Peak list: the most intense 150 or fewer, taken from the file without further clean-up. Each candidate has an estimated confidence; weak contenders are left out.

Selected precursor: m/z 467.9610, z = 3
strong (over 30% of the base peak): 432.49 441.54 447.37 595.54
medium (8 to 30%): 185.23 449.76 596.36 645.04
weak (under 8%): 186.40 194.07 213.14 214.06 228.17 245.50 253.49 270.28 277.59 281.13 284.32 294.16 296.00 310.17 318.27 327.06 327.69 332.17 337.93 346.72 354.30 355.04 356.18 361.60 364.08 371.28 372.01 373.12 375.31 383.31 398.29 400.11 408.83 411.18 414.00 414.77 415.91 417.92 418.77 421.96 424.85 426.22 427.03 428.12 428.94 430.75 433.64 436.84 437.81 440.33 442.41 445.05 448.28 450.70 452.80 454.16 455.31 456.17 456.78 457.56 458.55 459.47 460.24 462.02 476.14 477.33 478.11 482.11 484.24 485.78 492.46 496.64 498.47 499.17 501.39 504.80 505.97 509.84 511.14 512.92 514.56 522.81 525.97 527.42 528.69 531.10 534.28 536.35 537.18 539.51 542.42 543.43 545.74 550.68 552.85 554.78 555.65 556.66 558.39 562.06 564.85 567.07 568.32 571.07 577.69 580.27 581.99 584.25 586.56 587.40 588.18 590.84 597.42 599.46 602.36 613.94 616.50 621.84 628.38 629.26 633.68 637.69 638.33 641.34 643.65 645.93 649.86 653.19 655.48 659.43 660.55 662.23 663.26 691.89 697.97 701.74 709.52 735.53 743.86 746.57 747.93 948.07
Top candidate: LVGLRPIVVHGGGK, high, 99%
Modified residues: none
Formula: C64H112N20O15
Calculated mass: 1400.8616 Da
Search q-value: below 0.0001
Residues the ladder does not order: G3-R5, P6-V9, G11-K14
Assignments:
- a2, 185.23
- b2, 213.14
- y4, 318.27
- y9 2+, 432.49
- y5, 455.31
- y6-NH3, 537.18
- b5, 539.51
- y12 2+, 595.54
- y13 2+, 645.04

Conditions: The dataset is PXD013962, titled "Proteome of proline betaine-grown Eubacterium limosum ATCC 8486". Species sampled: Eubacterium limosum. Enzyme used for proteolysis: trypsin. Instrument | Orbitrap Fusion. Fragments were measured at unit resolution, so match them within 0.5 m/z.